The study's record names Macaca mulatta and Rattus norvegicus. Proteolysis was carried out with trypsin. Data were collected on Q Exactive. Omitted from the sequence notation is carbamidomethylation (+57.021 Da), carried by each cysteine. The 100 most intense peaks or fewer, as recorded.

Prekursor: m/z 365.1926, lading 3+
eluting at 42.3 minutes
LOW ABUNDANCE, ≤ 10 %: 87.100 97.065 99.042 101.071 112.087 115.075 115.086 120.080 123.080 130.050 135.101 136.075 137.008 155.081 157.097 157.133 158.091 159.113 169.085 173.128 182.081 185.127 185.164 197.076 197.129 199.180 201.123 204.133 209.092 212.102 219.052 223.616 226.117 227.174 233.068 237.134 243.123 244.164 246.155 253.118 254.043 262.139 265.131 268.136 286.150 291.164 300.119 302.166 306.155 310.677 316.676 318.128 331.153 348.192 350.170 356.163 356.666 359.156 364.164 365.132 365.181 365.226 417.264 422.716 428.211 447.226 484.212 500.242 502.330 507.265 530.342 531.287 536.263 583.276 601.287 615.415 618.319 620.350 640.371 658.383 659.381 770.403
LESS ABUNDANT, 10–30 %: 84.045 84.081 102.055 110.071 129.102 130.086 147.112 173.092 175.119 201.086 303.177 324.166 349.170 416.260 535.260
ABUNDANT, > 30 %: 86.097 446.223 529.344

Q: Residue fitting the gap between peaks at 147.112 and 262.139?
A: The spacing of 115.027 matches aspartate (D), whose residue mass is 115.027.

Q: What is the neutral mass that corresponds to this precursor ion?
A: The neutral mass is 1092.556 Da, from (m/z − 1.00728) × 3.

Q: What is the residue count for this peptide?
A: Length: 10 residues.

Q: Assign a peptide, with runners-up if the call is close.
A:
#1 SVHPNLPSDK (confidence 99%)

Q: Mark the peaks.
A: 84.081 = Imm-K-NH3, 86.097 = Imm-L/I, 87.100 = Imm-L/I+i, 110.071 = Imm-H, 129.102 = y1-H2O, 130.086 = y1-NH3, 147.112 = y1, 159.113 = a2, 223.616 = y4(2+), 262.139 = y2, 268.136 = b5(2+), 300.119 = int. PSD, 306.155 = b3-H2O, 324.166 = b3, 349.170 = y3, 350.170 = y3+i, 428.211 = y4-H2O, 446.223 = y4, 447.226 = y4+i, 507.265 = a5, 535.260 = b5, 536.263 = b5+i, 770.403 = y7

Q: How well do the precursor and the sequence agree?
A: Using the theoretical m/z of 365.1927, one obtains an error of -0.4 ppm.